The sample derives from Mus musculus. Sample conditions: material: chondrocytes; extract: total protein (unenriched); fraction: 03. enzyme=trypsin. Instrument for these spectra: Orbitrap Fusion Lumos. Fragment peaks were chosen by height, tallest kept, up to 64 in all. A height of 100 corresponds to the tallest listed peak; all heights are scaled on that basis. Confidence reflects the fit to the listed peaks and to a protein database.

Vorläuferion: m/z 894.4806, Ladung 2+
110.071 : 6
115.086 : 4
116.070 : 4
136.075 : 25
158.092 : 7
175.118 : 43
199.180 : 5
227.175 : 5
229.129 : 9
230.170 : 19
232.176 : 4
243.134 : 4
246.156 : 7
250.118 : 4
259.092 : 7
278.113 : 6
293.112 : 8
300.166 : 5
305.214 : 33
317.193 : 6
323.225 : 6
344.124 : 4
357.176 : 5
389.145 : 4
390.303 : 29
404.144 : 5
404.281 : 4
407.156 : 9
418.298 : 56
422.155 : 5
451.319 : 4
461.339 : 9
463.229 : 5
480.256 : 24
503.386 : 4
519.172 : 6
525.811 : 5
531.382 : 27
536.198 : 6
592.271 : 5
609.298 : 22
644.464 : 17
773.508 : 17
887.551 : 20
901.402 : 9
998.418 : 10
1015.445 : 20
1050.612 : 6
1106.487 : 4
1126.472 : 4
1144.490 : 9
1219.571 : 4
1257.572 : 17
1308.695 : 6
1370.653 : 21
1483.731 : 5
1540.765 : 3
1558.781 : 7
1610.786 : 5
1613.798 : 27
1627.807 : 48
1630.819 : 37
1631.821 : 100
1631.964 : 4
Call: (tmtpro)-LLLENYEEYAAR
Confidence: confident
Formula: C75[13C]7H127N17[15N]2O25
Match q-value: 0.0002
Measured neutral mass: 1786.947 Da
Residues whose order the peaks leave open: none
Peak labels:
418.298,b1+
175.118,y1+
305.214,intact tag
390.303,a1+
531.382,b2+
136.075,imm. Y
480.256,y4+
609.298,y5+
1370.653,y11+
887.551,b5+
1015.445,y8+
1257.572,y10+
644.464,b3+
773.508,b4+
998.418,y8-NH3+
1144.490,y9+
901.402,y7+
229.129,y2-NH3+
407.156,ENY internal
293.112,YE internal
246.156,y2+
158.092,y1-NH3+
259.092,EE internal
317.193,y3+
536.198,ENYE internal
1050.612,b6+
1308.695,b8+
278.113,NY internal
357.176,LEN internal
422.155,YEE internal
199.180,LL-CO internal
227.175,LL internal
300.166,y3-NH3+
404.144,YEE-H2O internal
463.229,y4-NH3+
592.271,y5-NH3+
243.134,LE internal
250.118,NY-CO internal
389.145,ENY-H2O internal
503.386,a2+
1126.472,y9-H2O+